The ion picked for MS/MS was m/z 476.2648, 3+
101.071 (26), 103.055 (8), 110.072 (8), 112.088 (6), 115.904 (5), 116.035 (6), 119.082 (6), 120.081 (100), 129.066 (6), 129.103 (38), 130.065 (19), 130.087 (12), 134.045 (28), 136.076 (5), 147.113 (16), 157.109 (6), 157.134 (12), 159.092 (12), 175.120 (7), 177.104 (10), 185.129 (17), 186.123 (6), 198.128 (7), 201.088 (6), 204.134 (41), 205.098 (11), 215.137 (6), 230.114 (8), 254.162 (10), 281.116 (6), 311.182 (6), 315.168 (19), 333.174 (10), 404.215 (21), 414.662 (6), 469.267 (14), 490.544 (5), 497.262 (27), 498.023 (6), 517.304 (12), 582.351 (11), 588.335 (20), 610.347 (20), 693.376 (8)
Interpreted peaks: y1+ (147.113) | y2+ (204.134) | y3+ (333.174) | y4+ (404.215) | y5+ (517.304) | y6+ (588.335) | b2+ (254.162) | b3+ (311.182) | b4+ (497.262) | b5+ (610.347) | y1-H2O+ (129.103) | y1-NH3+ (130.087) | y2-H2O+ (186.123) | y3-H2O+ (315.168) | a4+ (469.267) | a5+ (582.351) | imm Q (101.071) | imm R-NH3 (112.088) | imm W (159.092)
Sequence: RPGWLTQALAQ(+0.98)GK
Match probability: 99%
Calculated mass: 1425.7728 Da
Mass error: -0.2 ppm
Matched intensity: 51%
Bond coverage: 10 of 12
Protein match: H-NS histone family protein (H16_B0227, Q0K4P6)
Position in protein: 82-94

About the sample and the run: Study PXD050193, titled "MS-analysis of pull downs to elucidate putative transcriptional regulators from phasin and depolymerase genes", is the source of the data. Organism: Cupriavidus necator H16. Sample conditions: strain: Re2058/pCB113 (derived from H16); material: promoter pull-down eluate from crude protein extract; medium: mineral salts medium with canola oil and urea; treatment: promoter DNA pull-down. The digesting enzyme was trypsin. The spectra were recorded on Q Exactive HF. Processing: isotope clusters collapsed and converted to charge 1; other peaks left as measured.